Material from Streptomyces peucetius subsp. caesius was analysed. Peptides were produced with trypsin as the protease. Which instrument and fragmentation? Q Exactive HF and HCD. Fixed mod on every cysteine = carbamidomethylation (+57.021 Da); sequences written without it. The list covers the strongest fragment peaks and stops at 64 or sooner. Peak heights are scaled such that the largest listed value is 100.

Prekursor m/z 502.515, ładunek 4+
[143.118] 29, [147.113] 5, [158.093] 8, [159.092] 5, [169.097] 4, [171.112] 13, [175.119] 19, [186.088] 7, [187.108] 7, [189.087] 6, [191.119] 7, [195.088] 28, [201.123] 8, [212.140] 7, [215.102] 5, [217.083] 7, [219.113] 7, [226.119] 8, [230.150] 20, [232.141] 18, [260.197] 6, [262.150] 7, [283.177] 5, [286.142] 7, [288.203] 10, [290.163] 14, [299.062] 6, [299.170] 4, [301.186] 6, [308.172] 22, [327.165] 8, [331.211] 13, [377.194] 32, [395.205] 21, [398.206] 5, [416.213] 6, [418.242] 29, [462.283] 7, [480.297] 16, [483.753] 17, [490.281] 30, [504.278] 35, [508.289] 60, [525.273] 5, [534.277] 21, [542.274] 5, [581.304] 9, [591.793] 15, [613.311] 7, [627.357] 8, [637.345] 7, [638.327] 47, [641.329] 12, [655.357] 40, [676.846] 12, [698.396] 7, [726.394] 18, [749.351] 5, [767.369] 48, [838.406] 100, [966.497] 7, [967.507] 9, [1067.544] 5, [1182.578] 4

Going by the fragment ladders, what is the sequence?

Neutral mass 2006.031 Da (precursor m/z 502.515, 4+).

For the y series, read from the C-terminus and start from water plus a proton (19.018):
y1 175.119: +156.101 = R
y2 232.141: +57.022 = G
y3 331.211: +99.070 = V
y4 418.242: +87.031 = S
y5 581.304: +163.062 = Y
y6 638.327: +57.023 = G
y7 767.369: +129.042 = E
y8 838.406: +71.037 = A
y9 966.497: +128.091 = K
y10 1067.544: +101.047 = T
y11 1182.578: +115.034 = D
Final y -> MH+: 824.46 = a gap (residues unknown)

The b ladder begins at 1.007 (a proton) and is read from the N-terminus:
b2 195.088: +194.081 = a gap (could be G + H, in either order)
b3 308.172: +113.084 = L/I
b4 395.205: +87.033 = S
b5 508.289: +113.084 = L/I
b6 655.357: +147.068 = F
b7 726.394: +71.037 = A

The complement of y 1182.578 lies 99.07 from b 726.394: V

So far the sequence reads <gap 194.081>LSLFAVDTKAEGYSVGR, with masses in place of the unread parts. I and L are not distinguished.

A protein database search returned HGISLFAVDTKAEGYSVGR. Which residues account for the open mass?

194.081 Da is HG, whose residues add up to 194.080.
Calculated mass 2006.022 Da; observed 2006.031 Da.

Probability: 0.99
Fragment assignments: 143.118 int. GI-CO, 158.093 y1-NH3, 169.097 int. SV-H2O, 171.112 int. GI, 175.119 y1, 187.108 int. SV, 189.087 int. DT-CO, 191.119 int. FA-CO, 195.088 b2, 201.123 int. IS, 212.140 int. TK-H2O, 215.102 int. VD, 217.083 int. DT, 219.113 int. FA, 230.150 int. TK, 232.141 y2, 283.177 int. TKA-H2O, 286.142 int. AVD, 290.163 b3-H2O, 301.186 int. TKA, 308.172 b3, 331.211 y3, 377.194 b4-H2O, 395.205 b4, 416.213 int. DTKA, 418.242 y4, 480.297 a5, 483.753 y9^2, 490.281 b5-H2O, 508.289 b5, 525.273 y10-H2O^2, 534.277 y10^2, 581.304 y5, 591.793 y11^2, 637.345 b6-H2O, 638.327 y6, 641.329 y12^2, 655.357 b6, 676.846 y13^2, 698.396 a7, 726.394 b7, 767.369 y7, 838.406 y8, 966.497 y9, 1067.544 y10, 1182.578 y11